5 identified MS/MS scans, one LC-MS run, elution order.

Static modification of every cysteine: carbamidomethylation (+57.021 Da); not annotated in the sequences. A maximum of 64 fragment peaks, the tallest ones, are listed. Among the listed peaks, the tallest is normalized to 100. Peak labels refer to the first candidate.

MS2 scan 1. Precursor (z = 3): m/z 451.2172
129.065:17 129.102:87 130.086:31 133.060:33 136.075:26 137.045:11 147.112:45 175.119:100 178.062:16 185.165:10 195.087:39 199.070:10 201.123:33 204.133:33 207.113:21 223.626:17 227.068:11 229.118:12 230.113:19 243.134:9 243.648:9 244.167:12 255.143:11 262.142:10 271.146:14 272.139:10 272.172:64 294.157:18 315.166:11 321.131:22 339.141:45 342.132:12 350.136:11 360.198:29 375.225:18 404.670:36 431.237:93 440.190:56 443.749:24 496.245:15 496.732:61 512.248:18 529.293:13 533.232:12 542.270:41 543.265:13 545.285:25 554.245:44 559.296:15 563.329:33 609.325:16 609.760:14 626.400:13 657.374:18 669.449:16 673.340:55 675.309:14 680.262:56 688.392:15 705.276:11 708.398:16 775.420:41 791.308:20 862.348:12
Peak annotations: 175.119: y1; 272.139: y2-NH3; 321.131: b3-H2O; 339.141: b3; 342.132: internal-PED; 360.198: y3; 431.237: y4; 496.732: b9 2+; 542.270: y5-NH3; 559.296: y5; 680.262: b6
Proposed sequence: SNHPEDLQAANR (0.90)
Precursor error: +1.6 ppm
Explained intensity: 29%

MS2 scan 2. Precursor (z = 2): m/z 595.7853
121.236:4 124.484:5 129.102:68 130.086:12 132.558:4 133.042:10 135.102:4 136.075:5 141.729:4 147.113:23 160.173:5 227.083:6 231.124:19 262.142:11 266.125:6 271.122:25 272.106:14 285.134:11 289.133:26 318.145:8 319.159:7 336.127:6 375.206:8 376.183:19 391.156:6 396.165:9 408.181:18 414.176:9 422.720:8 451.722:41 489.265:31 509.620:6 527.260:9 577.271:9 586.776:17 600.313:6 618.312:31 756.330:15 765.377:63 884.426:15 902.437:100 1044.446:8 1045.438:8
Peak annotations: 129.102: y1-H2O; 130.086: y1-NH3; 133.042: a1; 147.113: y1; 262.142: y2; 271.122: b2-H2O; 272.106: b2-NH3; 285.134: internal-HF; 289.133: b2; 319.159: y3; 376.183: y4; 396.165: internal-HFE-H2O; 408.181: b3-H2O; 414.176: internal-HFE; 451.722: y8 2+; 489.265: y5; 527.260: internal-HFEL; 586.776: prec-H2O 2+; 618.312: y6; 765.377: y7; 884.426: y8-H2O; 902.437: y8
Proposed sequence: CKHFELGGDK (0.99)
Precursor error: +0.9 ppm
Explained intensity: 79%

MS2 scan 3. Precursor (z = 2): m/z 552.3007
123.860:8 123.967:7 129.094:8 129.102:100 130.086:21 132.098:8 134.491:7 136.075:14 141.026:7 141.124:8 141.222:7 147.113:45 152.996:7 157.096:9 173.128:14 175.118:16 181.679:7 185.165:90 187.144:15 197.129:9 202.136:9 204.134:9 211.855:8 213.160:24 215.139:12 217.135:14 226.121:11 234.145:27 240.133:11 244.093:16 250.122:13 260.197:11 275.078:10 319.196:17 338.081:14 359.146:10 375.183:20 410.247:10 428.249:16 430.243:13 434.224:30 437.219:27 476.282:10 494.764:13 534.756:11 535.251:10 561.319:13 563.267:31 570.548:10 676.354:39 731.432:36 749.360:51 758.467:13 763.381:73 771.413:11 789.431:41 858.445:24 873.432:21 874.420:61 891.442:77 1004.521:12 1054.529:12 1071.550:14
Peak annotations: 129.102: y1-H2O; 130.086: y1-NH3; 147.113: y1; 185.165: a2; 213.160: b2; 319.196: y3; 410.247: b4-H2O; 428.249: b4; 434.224: y4; 437.219: y8-H2O 2+; 563.267: y5; 676.354: y6; 763.381: y7; 873.432: y8-H2O; 874.420: y8-NH3; 891.442: y8; 1004.521: y9
Proposed sequence: VIQSLEDTAK (0.99)
Precursor error: -0.1 ppm
Explained intensity: 53%

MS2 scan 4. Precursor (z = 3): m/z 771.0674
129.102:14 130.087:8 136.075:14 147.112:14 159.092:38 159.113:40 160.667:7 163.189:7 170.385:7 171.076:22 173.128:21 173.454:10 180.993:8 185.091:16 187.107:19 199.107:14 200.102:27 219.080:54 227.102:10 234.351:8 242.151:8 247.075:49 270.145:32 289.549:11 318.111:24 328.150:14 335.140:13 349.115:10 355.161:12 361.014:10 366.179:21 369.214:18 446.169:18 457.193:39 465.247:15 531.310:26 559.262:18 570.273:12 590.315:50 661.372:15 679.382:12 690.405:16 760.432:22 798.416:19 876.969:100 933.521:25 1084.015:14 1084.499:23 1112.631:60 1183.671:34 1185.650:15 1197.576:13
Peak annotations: 129.102: y1-H2O; 130.087: y1-NH3; 147.112: y1; 219.080: a2; 247.075: b2; 318.111: b3; 328.150: internal-PET; 446.169: b4; 457.193: internal-PETE; 531.310: y5; 559.262: b5; 570.273: internal-PETEI; 876.969: y17 2+; 933.521: y18 2+; 1112.631: y11; 1183.671: y12
Proposed sequence: DMAQLPETEIAPAKDVAPSTVK (0.90)
Precursor error: +1.1 ppm
Explained intensity: 45%

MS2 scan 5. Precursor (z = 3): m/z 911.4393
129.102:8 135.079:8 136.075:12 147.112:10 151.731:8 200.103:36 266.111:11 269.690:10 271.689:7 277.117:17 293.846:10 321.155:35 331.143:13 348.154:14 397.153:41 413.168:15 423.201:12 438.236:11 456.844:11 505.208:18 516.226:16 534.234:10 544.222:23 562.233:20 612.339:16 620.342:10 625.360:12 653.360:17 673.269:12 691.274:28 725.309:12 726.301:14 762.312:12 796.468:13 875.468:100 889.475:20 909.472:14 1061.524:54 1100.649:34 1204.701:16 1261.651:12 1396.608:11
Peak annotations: 129.102: y1-H2O; 147.112: y1; 200.103: b2; 331.143: b3; 438.236: y8 2+; 620.342: y5; 875.468: y8; 1061.524: y10; 1261.651: y12
Proposed sequence: AQMEPGSAVGALCAQSIGEPGTQMTLK (0.90)
Precursor error: -0.7 ppm
Explained intensity: 32%

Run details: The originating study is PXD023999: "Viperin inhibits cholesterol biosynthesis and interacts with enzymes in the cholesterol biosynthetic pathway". The sample was prepared from Homo sapiens. The study asks how the antiviral protein viperin affects cholesterol biosynthesis and which proteins it binds. FLAG-tagged viperin or empty vector was expressed in HEK293T cells, and anti-FLAG immunoprecipitates were analysed by label-free proteomics in triplicate to define the viperin interactome. Experimental condition: strain: HEK293T; material: cells; genotype: 3x-FLAG empty vector; treatment: anti-FLAG pull-down; extract: anti-FLAG immunoprecipitation. Digested with trypsin. Instrument and fragmentation method: Orbitrap Fusion, HCD.